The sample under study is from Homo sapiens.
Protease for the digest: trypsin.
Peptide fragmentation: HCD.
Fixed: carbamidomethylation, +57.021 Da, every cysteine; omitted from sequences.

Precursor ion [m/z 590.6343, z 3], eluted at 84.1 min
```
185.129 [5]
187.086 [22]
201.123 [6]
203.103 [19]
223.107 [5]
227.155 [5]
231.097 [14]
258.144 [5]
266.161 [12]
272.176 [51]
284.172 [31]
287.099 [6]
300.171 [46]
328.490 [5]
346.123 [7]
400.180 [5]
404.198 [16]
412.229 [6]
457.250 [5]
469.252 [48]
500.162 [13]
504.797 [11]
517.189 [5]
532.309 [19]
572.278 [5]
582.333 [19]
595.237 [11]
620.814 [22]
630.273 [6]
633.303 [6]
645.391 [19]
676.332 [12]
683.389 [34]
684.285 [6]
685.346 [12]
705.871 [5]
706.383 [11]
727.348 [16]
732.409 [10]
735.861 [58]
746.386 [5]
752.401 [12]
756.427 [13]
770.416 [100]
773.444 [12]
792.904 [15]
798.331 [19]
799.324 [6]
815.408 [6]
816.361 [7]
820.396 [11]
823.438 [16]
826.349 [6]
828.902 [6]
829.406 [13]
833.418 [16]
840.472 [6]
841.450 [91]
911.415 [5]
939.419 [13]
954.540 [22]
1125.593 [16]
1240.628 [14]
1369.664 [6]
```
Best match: IWTEDGNLASTLGQHK
Reliability: leaning
Also possible: IWTEN[Deamidated]GNLASTLGQHK (doubtful)
The fragments do not clearly separate these candidates.
Observed mass: 1768.881 Da
Peak assignments for the leading candidate:
- 185.13: LA internal
- 203.10: TE-CO internal
- 231.10: TE internal
- 266.16: y2-H2O
- 272.18: a2
- 284.17: y2
- 287.10: DGN internal
- 300.17: b2
- 346.12: TED internal
- 400.18: DGNL internal
- 412.23: y3
- 469.25: y4
- 582.33: y5
- 620.81: y12^2
- 676.33: y13-H2O^2
- 683.39: y6
- 685.35: y13^2
- 727.35: y14-NH3^2
- 735.86: y14^2
- 752.40: y7-H2O
- 770.42: y7
- 798.33: b7-H2O
- 799.32: b7-NH3
- 816.36: b7
- 820.40: y15-NH3^2
- 823.44: y8-H2O
- 828.90: y15^2
- 841.45: y8
- 911.42: b8-H2O
- 954.54: y9
- 1125.59: y11
- 1240.63: y12
- 1369.66: y13